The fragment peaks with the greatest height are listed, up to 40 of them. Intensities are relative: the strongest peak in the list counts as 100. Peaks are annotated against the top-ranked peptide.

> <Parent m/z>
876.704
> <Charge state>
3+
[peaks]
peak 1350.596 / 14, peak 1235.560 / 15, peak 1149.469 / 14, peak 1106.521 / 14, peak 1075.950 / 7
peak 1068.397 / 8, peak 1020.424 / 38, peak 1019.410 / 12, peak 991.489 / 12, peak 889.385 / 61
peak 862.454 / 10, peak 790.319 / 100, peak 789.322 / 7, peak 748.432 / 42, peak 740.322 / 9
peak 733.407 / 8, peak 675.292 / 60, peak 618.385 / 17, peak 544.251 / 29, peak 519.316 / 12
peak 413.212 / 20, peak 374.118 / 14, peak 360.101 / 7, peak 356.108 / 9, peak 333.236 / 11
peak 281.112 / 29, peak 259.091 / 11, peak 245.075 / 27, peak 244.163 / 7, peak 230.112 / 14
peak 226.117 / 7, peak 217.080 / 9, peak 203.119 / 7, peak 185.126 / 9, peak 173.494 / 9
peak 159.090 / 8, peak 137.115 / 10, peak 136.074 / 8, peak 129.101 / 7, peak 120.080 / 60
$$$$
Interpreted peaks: 185.126 is y1 +R[+10.0083], 413.212 is y3 +NN, 544.251 is y4 +M, 675.292 is y5 +M, 790.319 is y6 +D, 889.385 is y7 +V, 1020.424 is y8 +M, 1149.469 is y9 +E, 333.236 is b3 +K[+8.0142]PV, 519.316 is b4 +W, 618.385 is b5 +V, 733.407 is b6 +D, 862.454 is b7 +E, 991.489 is b8 +E, 1106.521 is b9 +D, 1235.560 is b10 +E, 1350.596 is b11 +D, 740.322 is b12(2+) +E, 217.080 is internal DE-CO, 245.075 is internal DE, 259.091 is internal EE, 356.108 is internal DEE-H2O, 360.101 is internal DED, 374.118 is internal DEE, 159.090 is imm. W
Leading candidate: K[+8.0142]PVWVDEEDEDEEMVDMMNNR[+10.0083]
ID confidence: almost certain, 99%
PTMs: a heavy SILAC label on K1 and a heavy SILAC label on R21
Elemental formula: C95[13C]12H164N22[15N]6O42S3
Calculated mass: 2627.0945 Da
Intensity explained: 69%
Bonds covered: 17 of 20
From protein: U3 small nucleolar RNA-associated protein 18 homolog (UTP18, Q9Y5J1)
Residues: 139-159
Protein's organism: Homo sapiens
Observed mass: 2627.090 Da
Order taken from the database: K1-V3

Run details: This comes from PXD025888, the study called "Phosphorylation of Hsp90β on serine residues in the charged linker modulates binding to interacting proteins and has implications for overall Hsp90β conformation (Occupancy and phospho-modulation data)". Sample origin: Homo sapiens. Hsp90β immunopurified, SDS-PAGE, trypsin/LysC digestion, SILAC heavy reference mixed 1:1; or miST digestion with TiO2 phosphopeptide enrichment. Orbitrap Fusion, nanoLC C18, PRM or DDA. These spectra were measured on Orbitrap Fusion.